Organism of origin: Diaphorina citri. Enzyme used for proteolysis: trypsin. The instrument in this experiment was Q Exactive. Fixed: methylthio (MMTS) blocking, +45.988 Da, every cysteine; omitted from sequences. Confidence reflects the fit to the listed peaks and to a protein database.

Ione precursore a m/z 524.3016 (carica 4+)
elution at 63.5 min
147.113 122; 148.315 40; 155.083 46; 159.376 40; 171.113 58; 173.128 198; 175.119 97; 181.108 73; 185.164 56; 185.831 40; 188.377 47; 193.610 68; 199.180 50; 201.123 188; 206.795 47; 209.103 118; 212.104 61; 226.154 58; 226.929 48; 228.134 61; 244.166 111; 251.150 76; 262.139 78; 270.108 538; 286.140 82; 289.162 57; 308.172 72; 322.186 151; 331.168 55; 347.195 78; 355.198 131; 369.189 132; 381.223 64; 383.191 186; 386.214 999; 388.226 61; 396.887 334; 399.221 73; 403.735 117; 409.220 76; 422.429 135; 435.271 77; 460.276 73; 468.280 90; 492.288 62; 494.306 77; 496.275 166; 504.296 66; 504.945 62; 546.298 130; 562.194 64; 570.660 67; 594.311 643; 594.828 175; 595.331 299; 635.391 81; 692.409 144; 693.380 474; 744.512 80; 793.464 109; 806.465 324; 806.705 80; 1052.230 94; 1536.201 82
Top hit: LSIAHLGLTPGDLLVAHPGGR
Conf.: confident, 99%
Mods: none
Calculated monoisotopic mass: 2093.1746 Da
Share of listed intensity explained: 74%
Cleavages seen: 14 of 20
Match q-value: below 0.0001
Protein match: LOW QUALITY PROTEIN: obscurin-like (LOC103507575, A0A3Q0IPJ2)
Assigned peaks: 175.119 = y1; 289.162 = y3; 386.214 = y4; 193.610 = y4^2; 262.139 = y5^2; 594.311 = y6; 693.380 = y7; 347.195 = y7^2; 806.465 = y8; 403.735 = y8^2; 460.276 = y9^2; 546.298 = y11^2; 594.828 = y12^2; 396.887 = y12^3; 570.660 = y17^3; 201.123 = b2; 635.391 = b6; 692.409 = b7; 369.189 = y4-17; 504.296 = b5-18; 173.128 = a2; 155.083 = PG internal; 171.113 = LG internal; 181.108 = AH-28 internal; 209.103 = AH internal; 212.104 = PGG internal; 251.150 = HL internal; 270.108 = PGD internal; 286.140 = GDL internal; 308.172 = HLG internal; 322.186 = IAH internal; 383.191 = PGDL internal; 399.221 = GDLL internal; 409.220 = SIAH internal; 435.271 = IAHL internal; 496.275 = PGDLL internal